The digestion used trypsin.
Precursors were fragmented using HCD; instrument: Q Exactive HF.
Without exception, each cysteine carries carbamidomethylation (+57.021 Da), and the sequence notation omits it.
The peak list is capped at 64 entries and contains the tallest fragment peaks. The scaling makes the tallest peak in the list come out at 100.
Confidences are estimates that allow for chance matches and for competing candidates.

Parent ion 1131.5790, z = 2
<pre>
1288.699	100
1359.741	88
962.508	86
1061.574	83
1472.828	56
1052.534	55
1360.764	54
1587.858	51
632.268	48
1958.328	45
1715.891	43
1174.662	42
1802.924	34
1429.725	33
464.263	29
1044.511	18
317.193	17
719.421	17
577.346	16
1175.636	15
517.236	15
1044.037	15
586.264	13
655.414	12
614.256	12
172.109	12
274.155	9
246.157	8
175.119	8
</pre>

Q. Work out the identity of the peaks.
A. 175.12 (y1), 246.16 (y2), 317.19 (y3), 464.26 (y4), 577.35 (y5), 586.26 (b7-H2O), 719.42 (y7), 962.51 (y9), 1044.04 (y21-NH3 2+), 1052.53 (y21 2+), 1061.57 (y10), 1174.66 (y11), 1288.70 (y12), 1359.74 (y13), 1472.83 (y14), 1587.86 (y15), 1715.89 (y17), 1802.92 (y18)

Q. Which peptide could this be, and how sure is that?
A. GTPGFSGADLANLVNEAALFAAR
Assignment confidence: confident, 99%
Not ruled out: n/a

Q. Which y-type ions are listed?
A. y1, y2, y3, y4, y5, y7, y9, y10, y11, y12, y13, y14, y15, y17, y18 and y21.

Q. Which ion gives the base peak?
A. The peak at m/z 1288.699 belongs to y12, i.e. the last 12 residues (NLVNEAALFAAR), charge 1+.

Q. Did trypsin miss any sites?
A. Zero.

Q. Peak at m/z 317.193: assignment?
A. Identity of m/z 317.193: y3 - the last 3 residues (AAR), charge 1+.